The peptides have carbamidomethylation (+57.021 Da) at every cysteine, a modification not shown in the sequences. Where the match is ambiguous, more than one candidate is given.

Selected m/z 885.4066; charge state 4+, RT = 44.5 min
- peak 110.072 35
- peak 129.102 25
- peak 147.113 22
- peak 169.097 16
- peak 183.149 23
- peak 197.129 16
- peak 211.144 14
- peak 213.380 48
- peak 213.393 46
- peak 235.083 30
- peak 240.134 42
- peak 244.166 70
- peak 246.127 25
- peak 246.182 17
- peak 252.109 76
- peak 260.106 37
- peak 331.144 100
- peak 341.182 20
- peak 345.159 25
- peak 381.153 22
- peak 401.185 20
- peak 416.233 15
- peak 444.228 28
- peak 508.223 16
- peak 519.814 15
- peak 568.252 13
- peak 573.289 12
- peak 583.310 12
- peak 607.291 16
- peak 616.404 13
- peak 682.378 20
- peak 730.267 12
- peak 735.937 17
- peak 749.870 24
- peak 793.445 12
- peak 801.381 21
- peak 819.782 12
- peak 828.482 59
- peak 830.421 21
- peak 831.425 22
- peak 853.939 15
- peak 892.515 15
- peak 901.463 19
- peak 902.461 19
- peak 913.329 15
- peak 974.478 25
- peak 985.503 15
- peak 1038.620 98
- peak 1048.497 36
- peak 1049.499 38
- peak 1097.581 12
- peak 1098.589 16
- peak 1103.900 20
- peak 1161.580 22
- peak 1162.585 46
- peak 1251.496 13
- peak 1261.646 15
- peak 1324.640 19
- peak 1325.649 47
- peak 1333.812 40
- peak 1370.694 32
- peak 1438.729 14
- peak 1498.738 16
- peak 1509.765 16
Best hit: NHETDGGSAHGDDDDDGPHFEPVVPLPDKIEVK
Match confidence: fairly high, 90%
PTMs: none
Elemental formula: C151H224N42O57
Theoretical neutral mass: 3537.5920 Da
Mass error: +1.5 ppm
Intensity explained: 31%
Cleavages seen: 9 of 32
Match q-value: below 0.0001
Protein: E3 SUMO-protein ligase RanBP2 (RANBP2, P49792)
Protein positions: 1153-1185
Protein's organism: Homo sapiens
Measured neutral mass: 3537.597 Da
Residues whose order the peaks leave open: N1-H2, T4-D16, G17-E21, P22-V24, P25-L26, P27-D28, K29-E31
Marked peaks: 1038.62 -> y9 | 252.11 -> b2 | 828.48 -> y7 | 1333.81 -> y12 | 110.07 -> imm(H) | 235.08 -> b2-NH3 | 129.10 -> y1-H2O | 381.15 -> b3 | 147.11 -> y1 | 682.38 -> internal PDKIEV | 341.18 -> internal PDK | 735.94 -> b21^3+ | 246.18 -> y2 | 519.81 -> y9^2+ | 616.40 -> y5 | 583.31 -> internal PDKIE | 819.78 -> b16^2+
Likely interfering peptide: VCALYIM[Oxidation]AGTVDDVPK, 2+, precursor 884.44. Ions: 244.17 -> y2 | 260.11 -> b2 | 331.14 -> b3 | 444.23 -> b4 | 573.29 -> y5 | 607.29 -> b5 | 830.42 -> y8 | 901.46 -> y9 | 1048.50 -> y10 | 1161.58 -> y11 | 1324.64 -> y12

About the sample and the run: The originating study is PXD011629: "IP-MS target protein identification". The sample: material: SDS-PAGE gel band of immunoprecipitate; treatment: immunoprecipitation with monoclonal antibody; extract: antibody pull-down, in-gel digest. Cleavage enzyme: trypsin. How were the ions fragmented? By HCD.